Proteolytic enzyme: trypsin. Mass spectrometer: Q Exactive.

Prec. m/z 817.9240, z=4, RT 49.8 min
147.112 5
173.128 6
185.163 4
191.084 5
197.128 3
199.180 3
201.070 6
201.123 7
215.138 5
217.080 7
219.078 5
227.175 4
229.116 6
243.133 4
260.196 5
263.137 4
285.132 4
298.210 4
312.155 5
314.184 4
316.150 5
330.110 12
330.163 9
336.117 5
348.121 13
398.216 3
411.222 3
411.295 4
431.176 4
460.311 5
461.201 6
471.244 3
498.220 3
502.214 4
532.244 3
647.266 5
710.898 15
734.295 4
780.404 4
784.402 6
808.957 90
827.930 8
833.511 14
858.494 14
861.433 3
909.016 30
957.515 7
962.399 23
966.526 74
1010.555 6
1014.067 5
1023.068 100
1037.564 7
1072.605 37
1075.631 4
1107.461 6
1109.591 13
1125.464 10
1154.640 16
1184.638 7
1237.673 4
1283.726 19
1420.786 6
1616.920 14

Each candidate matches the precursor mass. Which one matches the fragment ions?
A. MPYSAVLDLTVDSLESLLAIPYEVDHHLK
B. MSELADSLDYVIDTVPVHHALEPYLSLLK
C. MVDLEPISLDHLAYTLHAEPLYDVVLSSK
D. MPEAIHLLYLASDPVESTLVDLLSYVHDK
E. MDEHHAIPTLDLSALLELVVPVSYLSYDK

Select B (MSELADSLDYVIDTVPVHHALEPYLSLLK). Matched fragment ions of the b and y series: 2 for A, 23 for B, 1 for C, 2 for D and 1 for E.

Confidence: near certain, 99%
Annotation:
y1 +K	147.112
y2 +L	260.196
y4 +SL	460.311
y7 +PYL	833.511
y9 +LE	1075.631
y11 +HA	1283.726
y12 +H	1420.786
y12++	710.898
y14 +PV	1616.920
y14++	808.957
y15++ +V	858.494
y16++ +T	909.016
y17++ +D	966.526
y18++ +I	1023.068
y19++ +V	1072.605
b2 +MS	219.078
b3 +E	348.121
b4 +L	461.201
b5 +A	532.244
b6 +D	647.266
b7 +S	734.295
b9 +LD	962.399
b10 +Y	1125.464
y17-H2O++	957.515
y18-H2O++	1014.067
b2-H2O	201.070
b3-H2O	330.110
b10-H2O	1107.461
a2	191.084
internal-SL-CO	173.128
internal-VP	197.128
internal-LL-CO	199.180
internal-SL	201.123
internal-EL-CO	215.138
internal-SE	217.080
internal-LL	227.175
internal-LD	229.116
internal-EL	243.133
internal-YV	263.137
internal-SEL-H2O	312.155
internal-DSL	316.150
internal-SEL	330.163
internal-ALEP	411.222
internal-DSLD	431.176
internal-PVHH	471.244